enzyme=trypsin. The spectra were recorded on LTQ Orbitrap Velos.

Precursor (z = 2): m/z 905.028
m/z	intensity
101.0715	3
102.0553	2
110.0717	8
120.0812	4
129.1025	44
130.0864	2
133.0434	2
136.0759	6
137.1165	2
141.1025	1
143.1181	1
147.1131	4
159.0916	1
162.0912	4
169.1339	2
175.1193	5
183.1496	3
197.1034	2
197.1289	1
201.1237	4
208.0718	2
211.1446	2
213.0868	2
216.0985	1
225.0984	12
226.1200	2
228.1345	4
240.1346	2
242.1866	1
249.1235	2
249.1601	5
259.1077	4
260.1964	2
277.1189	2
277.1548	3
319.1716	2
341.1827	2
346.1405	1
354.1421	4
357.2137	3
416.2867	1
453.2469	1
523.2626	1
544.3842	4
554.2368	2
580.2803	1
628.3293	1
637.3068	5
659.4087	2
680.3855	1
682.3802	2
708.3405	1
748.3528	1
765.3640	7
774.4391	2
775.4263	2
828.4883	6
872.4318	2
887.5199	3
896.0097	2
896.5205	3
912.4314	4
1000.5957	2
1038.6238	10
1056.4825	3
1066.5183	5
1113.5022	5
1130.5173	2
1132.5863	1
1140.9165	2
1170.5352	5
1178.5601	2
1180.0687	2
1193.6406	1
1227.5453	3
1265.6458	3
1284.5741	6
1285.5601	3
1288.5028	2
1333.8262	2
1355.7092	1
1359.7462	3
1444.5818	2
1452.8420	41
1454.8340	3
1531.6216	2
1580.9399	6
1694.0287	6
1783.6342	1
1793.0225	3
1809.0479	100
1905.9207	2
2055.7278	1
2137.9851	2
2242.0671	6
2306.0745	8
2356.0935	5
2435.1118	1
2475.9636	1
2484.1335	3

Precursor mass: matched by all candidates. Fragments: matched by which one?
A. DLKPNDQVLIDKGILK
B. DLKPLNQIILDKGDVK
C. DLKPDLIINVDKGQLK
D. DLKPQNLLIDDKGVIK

Answer: D
In terms of matched b and y ions, the counts are 7 for A, 8 for B, 8 for C and 13 for D.

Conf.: 0.99
Interpreted peaks:
101.07 → immonium Q
129.10 → y1-H2O
130.09 → y1-NH3
147.11 → y1
201.12 → a2
242.19 → y2-H2O
260.20 → y2
357.21 → b3
416.29 → y4
544.38 → y5
659.41 → y6
774.44 → y7
775.43 → b14(2+)
887.52 → y8
896.52 → precursor-NH3(2+)
1000.60 → y9
1452.84 → y13
1580.94 → y14
1694.03 → y15
1809.05 → precursor